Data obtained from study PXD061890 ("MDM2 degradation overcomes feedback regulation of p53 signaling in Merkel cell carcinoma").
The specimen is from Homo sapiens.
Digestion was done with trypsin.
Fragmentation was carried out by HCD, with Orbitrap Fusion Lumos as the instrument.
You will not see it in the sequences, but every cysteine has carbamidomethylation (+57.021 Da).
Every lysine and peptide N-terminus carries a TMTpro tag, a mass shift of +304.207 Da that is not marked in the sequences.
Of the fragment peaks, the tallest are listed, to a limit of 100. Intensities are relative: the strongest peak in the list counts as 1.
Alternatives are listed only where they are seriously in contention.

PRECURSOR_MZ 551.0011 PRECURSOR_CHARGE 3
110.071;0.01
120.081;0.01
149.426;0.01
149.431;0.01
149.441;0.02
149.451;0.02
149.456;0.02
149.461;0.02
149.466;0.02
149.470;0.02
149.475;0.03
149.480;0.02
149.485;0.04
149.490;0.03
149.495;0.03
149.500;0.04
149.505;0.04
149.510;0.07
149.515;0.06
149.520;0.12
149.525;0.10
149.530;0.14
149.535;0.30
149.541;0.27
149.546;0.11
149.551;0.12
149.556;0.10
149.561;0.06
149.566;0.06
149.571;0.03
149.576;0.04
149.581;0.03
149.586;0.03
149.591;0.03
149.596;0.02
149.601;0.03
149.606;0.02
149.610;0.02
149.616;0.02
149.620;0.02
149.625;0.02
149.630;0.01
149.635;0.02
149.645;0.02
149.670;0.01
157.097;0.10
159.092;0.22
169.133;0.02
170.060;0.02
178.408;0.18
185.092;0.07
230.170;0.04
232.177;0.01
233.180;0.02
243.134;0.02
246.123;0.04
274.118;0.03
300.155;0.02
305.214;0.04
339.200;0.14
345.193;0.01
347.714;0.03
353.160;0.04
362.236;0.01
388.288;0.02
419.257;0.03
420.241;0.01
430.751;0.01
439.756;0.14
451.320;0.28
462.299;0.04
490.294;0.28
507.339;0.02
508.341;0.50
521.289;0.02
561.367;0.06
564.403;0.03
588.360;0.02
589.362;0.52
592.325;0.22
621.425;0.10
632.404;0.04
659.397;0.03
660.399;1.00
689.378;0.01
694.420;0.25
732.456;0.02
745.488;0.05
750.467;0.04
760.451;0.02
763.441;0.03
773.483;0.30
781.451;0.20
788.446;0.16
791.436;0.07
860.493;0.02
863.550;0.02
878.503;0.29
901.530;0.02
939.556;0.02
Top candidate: GGAVAIPSWGK
Estimated confidence: 99%
Runners-up: n/a
Mods: only the fixed ones
Formula: C64[13C]14H125N15[15N]4O19
Calculated mass: 1649.9750 Da
Cleavages seen: 10 of 10
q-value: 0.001
Neutral mass: 1649.981 Da
What each peak is: b5+ 660.399 | b4+ 589.362 | y2+ 508.341 | b6+ 773.483 | y5+ 878.503 | y1+ 451.320 | b3+ 490.294 | y3+ 694.420 | Imm-W 159.092 | y4+ 781.451 | y3-NH3++ 339.200 | y5++ 439.756 | int PS-CO 157.097 | int PS 185.092 | a4+ 561.367 | a6+ 745.488 | intact tag 305.214 | int SW-CO 246.123 | a5+ 632.404 | a3+ 462.299 | y4-H2O+ 763.441 | y3++ 347.714 | b2+ 419.257 | int SW 274.118 | b8-H2O+ 939.556 | y5-H2O+ 860.493 | b1+ 362.236 | y5-H2O++ 430.751